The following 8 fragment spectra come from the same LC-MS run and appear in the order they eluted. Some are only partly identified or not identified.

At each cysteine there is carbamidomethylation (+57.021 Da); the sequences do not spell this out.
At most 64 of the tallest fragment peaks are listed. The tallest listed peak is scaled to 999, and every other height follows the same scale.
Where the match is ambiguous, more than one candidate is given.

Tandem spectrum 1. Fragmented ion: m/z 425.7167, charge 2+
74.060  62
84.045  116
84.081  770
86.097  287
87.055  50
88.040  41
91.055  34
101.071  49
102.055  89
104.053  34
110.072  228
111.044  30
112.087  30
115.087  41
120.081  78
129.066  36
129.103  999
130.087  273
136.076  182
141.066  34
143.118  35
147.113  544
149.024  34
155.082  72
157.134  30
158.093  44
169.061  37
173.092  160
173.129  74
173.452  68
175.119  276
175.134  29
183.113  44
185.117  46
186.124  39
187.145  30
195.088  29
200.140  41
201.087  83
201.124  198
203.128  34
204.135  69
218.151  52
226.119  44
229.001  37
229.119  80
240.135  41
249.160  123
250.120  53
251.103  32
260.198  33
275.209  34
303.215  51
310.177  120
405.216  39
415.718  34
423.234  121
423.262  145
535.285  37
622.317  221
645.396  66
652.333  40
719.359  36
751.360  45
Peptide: VESSTTAR
Estimated confidence: 65%
Close rivals: another sequence or form, probability 35%
Precursor neutral mass: 849.419 Da
Peaks accounted for: 175.119: y1, 622.317: y6, 201.124: a2, 84.045: imm(E-H2O), 102.055: imm(E), 229.119: b2, 74.060: imm(T), 751.360: y7, 158.093: y1-NH3, 535.285: y5, 112.087: imm(R-NH3)

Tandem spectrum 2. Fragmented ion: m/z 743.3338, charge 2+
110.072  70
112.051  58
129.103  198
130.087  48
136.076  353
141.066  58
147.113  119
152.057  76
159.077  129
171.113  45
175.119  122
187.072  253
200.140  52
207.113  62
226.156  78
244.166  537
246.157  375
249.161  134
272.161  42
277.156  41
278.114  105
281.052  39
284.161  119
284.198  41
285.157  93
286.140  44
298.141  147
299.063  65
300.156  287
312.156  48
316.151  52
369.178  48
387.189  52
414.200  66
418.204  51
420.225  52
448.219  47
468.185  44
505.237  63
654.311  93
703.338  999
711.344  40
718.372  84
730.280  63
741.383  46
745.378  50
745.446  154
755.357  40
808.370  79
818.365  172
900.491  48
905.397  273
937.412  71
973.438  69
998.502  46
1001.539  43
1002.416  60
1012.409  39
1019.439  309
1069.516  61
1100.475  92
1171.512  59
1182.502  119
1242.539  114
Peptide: unassigned
Precursor neutral mass: 1484.653 Da

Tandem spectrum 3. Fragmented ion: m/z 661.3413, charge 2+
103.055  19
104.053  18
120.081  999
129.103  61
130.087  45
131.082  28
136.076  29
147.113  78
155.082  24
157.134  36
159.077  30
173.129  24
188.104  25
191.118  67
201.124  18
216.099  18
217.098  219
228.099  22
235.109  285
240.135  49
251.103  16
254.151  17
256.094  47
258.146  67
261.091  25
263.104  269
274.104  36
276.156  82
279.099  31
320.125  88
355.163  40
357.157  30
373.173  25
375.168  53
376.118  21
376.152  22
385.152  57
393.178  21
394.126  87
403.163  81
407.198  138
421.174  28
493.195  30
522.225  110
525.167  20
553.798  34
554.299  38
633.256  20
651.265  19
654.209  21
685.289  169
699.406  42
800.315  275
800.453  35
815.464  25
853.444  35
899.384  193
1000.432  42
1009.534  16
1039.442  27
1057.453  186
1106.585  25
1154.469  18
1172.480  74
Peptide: NTPGVTGFIGSSGK
Estimated confidence: 45%
Close rivals: another sequence or form, probability 55%
Precursor neutral mass: 1320.668 Da
Peaks accounted for: 120.081: imm(F), 147.113: y1, 258.146: int. GVT, 129.103: y1-H2O, 240.135: int. GVT-H2O, 130.087: y1-NH3, 554.299: y12++ isotope, 853.444: y9, 553.798: y12++, 1106.585: y12, 188.104: a2, 216.099: b2, 254.151: int. PGV, 1009.534: y11

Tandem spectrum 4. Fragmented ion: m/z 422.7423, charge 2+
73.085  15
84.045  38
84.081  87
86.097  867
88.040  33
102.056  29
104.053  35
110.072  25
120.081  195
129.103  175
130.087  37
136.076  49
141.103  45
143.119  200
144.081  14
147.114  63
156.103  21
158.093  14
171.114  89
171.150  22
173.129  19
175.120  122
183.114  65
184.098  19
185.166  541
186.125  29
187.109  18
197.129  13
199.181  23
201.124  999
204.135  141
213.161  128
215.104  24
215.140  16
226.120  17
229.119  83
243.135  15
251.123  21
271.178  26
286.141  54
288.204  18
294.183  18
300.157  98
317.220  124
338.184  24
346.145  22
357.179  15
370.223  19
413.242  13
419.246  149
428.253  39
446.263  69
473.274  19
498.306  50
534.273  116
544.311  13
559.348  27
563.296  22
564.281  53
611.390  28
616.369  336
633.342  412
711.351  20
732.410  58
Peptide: DLGIELGK
Estimated confidence: 90%
Intensity explained: 59% | Precursor neutral mass: 843.470 Da | Order not shown by the fragments: D1-L2
Peaks accounted for: 201.124: a2, 86.097: imm(L/I), 616.369: y6, 143.119: int. LG-CO, 129.103: y1-H2O, 204.135: y2, 317.220: y3, 300.157: int. GIE, 171.114: int. LG, 84.081: imm(K-NH3), 229.119: b2, 446.263: y4, 147.114: y1, 286.141: b3, 428.253: y4-H2O, 84.045: imm(E-H2O), 130.087: y1-NH3, 88.040: a1, 102.056: imm(E), 186.125: y2-H2O, 559.348: y5, 187.109: y2-NH3, 215.140: int. IE-CO, 243.135: int. IE, 413.242: int. LGIE

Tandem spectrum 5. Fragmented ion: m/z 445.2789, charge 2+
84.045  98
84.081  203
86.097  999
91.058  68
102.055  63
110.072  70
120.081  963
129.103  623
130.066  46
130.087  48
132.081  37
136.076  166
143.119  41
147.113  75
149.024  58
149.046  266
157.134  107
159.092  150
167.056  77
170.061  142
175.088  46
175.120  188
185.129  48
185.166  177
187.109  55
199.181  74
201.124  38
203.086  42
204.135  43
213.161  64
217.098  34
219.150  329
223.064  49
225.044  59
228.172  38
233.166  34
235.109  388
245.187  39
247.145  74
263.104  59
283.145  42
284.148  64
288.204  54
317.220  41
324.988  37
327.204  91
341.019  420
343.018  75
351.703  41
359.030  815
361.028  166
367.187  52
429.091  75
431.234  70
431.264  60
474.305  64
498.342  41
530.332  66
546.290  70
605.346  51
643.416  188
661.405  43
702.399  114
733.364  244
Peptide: FVIVNIGK
Estimated confidence: 95%
Intensity explained: 42% | Precursor neutral mass: 888.543 Da | Order not shown by the fragments: F1-V2
Peaks accounted for: 86.097: imm(L/I), 120.081: imm(F), 129.103: y1-H2O, 219.150: a2, 84.081: imm(K-NH3), 643.416: y6, 327.204: int. IVN, 147.113: y1, 247.145: b2, 530.332: y5, 431.264: y4, 187.109: y2-NH3, 130.087: y1-NH3, 204.135: y2, 317.220: y3

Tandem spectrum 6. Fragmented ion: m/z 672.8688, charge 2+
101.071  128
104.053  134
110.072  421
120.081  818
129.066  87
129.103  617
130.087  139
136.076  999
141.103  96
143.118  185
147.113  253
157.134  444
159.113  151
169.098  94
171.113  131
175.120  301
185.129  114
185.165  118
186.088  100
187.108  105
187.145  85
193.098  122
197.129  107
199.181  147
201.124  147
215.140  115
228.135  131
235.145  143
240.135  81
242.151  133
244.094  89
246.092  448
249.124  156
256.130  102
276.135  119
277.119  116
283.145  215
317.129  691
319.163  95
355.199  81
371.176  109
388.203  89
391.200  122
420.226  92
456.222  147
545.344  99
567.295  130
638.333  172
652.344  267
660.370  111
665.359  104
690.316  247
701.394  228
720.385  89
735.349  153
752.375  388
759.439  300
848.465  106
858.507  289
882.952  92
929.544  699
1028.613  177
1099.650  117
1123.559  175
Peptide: no peptide assigned
Precursor neutral mass: 1343.723 Da
A peptide near this m/z would explain some peaks: KGAYFANPAYVQIHPTCIPVHGDK, 4+, precursor 671.59. Ions: 147.113: y1, 319.163: y3, 420.226: b4, 456.222: y4, 567.295: b5, 638.333: b6, 652.344: y6, 752.375: b7, 1123.559: y10

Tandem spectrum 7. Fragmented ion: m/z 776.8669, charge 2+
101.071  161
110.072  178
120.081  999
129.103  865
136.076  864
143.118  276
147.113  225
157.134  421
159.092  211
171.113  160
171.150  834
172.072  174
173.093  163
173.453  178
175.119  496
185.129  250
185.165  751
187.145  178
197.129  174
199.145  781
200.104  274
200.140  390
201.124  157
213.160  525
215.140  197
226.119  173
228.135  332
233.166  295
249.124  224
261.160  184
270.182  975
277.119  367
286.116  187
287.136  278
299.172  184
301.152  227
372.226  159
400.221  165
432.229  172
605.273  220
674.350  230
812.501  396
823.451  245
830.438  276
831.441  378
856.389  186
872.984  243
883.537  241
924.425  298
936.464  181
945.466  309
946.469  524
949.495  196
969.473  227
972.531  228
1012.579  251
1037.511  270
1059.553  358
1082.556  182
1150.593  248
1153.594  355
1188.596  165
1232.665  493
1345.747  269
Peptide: ADSAMQCLMLLSGR
Estimated confidence: 40%
Close rivals: another sequence or form, probability 60%
Precursor neutral mass: 1551.719 Da
Peaks accounted for: 175.119: y1, 1059.553: y9-H2O, 949.495: y8, 101.071: imm(Q)

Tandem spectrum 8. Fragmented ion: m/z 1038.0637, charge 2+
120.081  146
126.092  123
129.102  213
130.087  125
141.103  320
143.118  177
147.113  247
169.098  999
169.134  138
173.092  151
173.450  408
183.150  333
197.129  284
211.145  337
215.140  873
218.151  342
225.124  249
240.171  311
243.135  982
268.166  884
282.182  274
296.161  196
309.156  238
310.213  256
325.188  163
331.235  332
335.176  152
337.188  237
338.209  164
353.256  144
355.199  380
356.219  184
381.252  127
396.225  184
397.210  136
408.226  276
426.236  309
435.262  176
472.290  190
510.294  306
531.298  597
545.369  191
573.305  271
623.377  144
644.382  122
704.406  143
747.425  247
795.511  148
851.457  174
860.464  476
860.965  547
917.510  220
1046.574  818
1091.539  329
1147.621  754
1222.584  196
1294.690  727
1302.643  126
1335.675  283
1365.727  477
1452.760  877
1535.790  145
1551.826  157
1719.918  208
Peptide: EILPAVSEFTGGLSETILAK
Estimated confidence: 90%
Intensity explained: 44% | Precursor neutral mass: 2074.113 Da | Order not shown by the fragments: E1-I2, P4-A5, E8-E15, T16-I17
Peaks accounted for: 243.135: b2, 268.166: int. PAV, 1452.760: y14, 215.140: a2, 860.965: y17++ isotope, 1365.727: y13, 860.464: y17++, 355.199: int. PAVS, 218.151: y2, 331.235: y3, 282.182: int. LPA, 225.124: b2-H2O, 147.113: y1, 129.102: y1-H2O, 1719.918: y17, 545.369: y5, 356.219: b3, 435.262: b4-H2O, 851.457: y17-H2O++, 338.209: b3-H2O, 1551.826: y15, 120.081: imm(F), 623.377: b6, 381.252: int. LPAV, 130.087: y1-NH3

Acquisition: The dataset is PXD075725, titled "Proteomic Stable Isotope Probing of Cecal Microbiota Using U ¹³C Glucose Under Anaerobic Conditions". Recorded for this sample: organism: mouse cecal microbiota; treatment: 100% U-13C glucose labelling; medium: deoxygenated M9 medium with 0.3 g/L sodium thioglycolate; setting: anaerobic incubation. Proteolysis was carried out with trypsin. Mass spectrometer Orbitrap Fusion Lumos, fragmentation HCD.